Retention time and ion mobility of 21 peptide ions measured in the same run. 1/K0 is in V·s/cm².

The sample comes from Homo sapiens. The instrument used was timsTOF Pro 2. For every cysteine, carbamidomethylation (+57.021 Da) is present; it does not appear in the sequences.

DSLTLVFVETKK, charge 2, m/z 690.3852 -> 1/K0 1.011, RT 31.3 min
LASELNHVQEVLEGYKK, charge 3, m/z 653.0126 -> 1/K0 0.897, RT 29.7 min
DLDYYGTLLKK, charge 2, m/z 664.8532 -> 1/K0 0.972, RT 28.6 min
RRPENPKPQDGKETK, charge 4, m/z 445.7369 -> 1/K0 0.766, RT 4.8 min
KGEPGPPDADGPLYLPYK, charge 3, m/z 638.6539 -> 1/K0 0.784, RT 27.7 min
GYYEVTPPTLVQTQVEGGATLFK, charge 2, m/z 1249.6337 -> 1/K0 1.237, RT 38.6 min
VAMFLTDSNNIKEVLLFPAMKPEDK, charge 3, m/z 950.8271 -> 1/K0 1.143, RT 39.8 min
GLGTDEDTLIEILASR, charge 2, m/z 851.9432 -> 1/K0 1.057, RT 42.2 min
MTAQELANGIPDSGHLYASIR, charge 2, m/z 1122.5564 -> 1/K0 1.235, RT 32.2 min
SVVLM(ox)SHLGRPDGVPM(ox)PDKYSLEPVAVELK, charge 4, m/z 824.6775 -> 1/K0 1.049, RT 31.0 min
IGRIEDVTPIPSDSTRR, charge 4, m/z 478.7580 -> 1/K0 0.783, RT 18.4 min
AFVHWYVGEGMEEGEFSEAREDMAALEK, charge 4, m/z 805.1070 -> 1/K0 0.994, RT 36.2 min
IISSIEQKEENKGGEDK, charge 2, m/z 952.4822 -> 1/K0 1.140, RT 8.7 min
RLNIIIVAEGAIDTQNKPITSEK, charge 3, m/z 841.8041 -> 1/K0 1.096, RT 33.7 min
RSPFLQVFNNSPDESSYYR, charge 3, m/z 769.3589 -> 1/K0 0.901, RT 31.9 min
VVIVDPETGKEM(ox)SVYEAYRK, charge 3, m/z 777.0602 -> 1/K0 1.006, RT 20.9 min
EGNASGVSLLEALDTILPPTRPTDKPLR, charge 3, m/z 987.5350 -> 1/K0 1.088, RT 42.1 min
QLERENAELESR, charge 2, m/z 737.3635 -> 1/K0 0.971, RT 9.4 min
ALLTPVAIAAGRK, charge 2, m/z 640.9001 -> 1/K0 0.996, RT 25.0 min
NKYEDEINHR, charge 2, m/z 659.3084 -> 1/K0 0.920, RT 8.3 min
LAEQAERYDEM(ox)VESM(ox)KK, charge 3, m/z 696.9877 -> 1/K0 0.902, RT 11.9 min